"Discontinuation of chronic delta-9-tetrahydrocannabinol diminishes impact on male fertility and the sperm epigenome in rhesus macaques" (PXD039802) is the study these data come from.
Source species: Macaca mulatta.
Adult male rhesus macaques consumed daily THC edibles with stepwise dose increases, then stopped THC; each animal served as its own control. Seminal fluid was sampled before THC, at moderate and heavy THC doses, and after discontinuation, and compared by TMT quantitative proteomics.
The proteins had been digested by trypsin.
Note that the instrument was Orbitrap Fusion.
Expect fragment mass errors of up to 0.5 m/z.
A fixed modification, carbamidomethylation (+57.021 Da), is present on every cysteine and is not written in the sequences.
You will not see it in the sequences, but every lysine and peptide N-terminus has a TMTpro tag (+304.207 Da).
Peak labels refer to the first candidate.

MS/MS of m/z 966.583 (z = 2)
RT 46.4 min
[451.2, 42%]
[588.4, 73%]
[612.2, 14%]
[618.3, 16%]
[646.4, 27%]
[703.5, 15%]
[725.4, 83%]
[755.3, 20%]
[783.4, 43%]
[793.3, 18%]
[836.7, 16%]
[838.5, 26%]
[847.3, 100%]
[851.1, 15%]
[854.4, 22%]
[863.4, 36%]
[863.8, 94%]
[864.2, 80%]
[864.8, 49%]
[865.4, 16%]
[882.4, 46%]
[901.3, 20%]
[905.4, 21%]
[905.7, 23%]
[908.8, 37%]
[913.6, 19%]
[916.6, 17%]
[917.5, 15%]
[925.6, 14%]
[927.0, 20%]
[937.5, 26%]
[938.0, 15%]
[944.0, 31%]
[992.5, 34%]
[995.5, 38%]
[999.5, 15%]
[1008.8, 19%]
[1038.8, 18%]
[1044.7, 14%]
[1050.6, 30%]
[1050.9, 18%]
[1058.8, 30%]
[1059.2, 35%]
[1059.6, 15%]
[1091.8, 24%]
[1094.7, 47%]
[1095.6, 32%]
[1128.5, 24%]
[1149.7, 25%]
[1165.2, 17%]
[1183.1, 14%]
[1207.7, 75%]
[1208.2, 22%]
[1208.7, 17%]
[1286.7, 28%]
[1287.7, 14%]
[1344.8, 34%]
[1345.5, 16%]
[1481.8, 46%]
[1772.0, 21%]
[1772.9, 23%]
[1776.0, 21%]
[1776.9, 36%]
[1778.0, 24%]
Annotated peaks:
m/z 451.2: y1 +K
m/z 588.4: y2 +H
m/z 725.4: y3 +H
m/z 838.5: y4 +I
m/z 937.5: y5 +V
m/z 1050.6: y6 +I
m/z 1149.7: y7 +V
m/z 1286.7: y8 +H
m/z 646.4: b3 +GHF
m/z 783.4: b4 +H
m/z 882.4: b5 +V
m/z 995.5: b6 +I
m/z 1094.7: b7 +V
m/z 1207.7: b8 +I
m/z 1344.8: b9 +H
m/z 1481.8: b10 +H
m/z 618.3: a3
m/z 755.3: a4
m/z 1095.6: b7+i
m/z 1287.7: y8+i
Suggested sequence: GHFHVIVIHHK (99%)
Modified residues: only the fixed ones
Elemental formula: C79[13C]14H144N22[15N]4O18
Bond coverage: 8 of 10
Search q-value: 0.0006
Precursor neutral mass: 1931.151 Da
Residues whose order the peaks leave open: G1-F3